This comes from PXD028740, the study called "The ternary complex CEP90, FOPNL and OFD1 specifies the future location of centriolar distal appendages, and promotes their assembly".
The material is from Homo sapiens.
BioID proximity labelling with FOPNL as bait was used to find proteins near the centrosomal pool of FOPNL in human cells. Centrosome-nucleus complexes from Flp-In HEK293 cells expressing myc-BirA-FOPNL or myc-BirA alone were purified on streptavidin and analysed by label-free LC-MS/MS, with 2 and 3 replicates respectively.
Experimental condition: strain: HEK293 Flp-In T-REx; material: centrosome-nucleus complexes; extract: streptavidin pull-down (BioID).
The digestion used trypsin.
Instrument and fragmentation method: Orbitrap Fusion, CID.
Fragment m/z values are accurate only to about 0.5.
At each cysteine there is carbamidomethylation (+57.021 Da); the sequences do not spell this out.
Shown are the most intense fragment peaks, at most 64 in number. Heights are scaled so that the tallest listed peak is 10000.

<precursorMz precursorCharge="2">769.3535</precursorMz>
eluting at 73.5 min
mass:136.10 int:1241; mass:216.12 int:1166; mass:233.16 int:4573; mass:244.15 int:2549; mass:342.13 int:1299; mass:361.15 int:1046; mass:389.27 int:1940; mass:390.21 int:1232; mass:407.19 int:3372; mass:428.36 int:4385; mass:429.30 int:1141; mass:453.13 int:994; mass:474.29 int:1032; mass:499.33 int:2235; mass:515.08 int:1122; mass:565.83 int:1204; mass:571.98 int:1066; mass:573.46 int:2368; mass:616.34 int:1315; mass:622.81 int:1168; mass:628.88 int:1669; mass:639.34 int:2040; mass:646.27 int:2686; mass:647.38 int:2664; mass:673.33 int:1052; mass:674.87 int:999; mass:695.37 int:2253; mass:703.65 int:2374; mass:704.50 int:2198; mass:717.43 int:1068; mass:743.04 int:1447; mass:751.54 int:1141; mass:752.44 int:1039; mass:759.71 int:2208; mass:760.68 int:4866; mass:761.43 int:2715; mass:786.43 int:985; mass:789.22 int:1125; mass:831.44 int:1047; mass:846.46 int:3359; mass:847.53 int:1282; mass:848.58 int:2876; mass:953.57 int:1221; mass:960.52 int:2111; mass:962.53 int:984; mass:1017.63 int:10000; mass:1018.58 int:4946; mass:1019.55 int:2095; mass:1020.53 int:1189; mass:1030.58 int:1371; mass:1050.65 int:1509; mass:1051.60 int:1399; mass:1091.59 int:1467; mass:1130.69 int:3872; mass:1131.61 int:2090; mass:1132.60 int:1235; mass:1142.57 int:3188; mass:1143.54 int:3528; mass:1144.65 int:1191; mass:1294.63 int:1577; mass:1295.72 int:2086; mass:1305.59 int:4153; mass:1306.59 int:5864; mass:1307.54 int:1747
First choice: NEDEDSPNKLYTL 0.99
Modifications: none
Mass error: -1.3 ppm
Backbone bonds with an ion: 6 of 12
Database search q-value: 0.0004
Species: Homo sapiens
Measured neutral mass: 1536.692 Da
Termini: one end was not made by the enzyme
What each peak is: imm Y 136.10; a2 216.12; y2 233.16; b2 244.15; b3-NH3 342.13; b10(2+) 571.98; b6-NH3 673.33; y6 751.54; parent-H2O(2+) 760.68; y7 848.58; y9 1050.65; b10 1142.57; y11 1294.63; b11 1305.59